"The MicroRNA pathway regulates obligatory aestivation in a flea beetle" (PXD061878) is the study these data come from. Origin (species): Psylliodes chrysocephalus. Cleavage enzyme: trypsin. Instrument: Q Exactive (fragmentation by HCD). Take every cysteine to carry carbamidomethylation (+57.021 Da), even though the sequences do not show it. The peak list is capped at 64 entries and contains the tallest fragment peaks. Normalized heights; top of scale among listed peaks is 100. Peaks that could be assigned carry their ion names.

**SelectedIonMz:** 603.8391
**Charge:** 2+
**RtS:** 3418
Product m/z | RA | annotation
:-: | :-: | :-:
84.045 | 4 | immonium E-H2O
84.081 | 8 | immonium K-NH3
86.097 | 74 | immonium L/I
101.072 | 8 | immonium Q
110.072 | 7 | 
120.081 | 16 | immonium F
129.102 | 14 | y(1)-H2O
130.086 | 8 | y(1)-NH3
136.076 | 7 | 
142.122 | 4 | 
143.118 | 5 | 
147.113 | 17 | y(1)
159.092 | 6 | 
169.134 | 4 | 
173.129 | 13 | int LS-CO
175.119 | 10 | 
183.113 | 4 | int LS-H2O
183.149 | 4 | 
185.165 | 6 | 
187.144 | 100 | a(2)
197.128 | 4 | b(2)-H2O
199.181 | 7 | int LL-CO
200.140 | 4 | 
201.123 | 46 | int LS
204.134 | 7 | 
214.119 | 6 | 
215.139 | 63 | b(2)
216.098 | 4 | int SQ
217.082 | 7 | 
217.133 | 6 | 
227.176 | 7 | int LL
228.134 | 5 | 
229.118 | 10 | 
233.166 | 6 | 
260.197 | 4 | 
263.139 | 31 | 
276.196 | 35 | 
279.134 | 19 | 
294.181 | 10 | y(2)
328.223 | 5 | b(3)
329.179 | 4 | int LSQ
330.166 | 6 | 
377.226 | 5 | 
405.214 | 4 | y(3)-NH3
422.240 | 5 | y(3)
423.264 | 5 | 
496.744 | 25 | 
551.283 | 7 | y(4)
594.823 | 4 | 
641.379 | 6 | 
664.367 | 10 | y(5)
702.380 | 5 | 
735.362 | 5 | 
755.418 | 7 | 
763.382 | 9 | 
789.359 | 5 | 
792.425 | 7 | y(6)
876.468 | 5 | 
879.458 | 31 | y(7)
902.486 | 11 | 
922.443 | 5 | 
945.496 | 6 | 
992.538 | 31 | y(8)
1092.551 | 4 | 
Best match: TLLSQLEQFK 99%
PTMs: none
Molecular formula: C55H91N13O17
Calculated monoisotopic mass: 1205.6656 Da
Precursor error: -1.6 ppm
Species: Psylliodes chrysocephalus
Precursor neutral mass: 1205.664 Da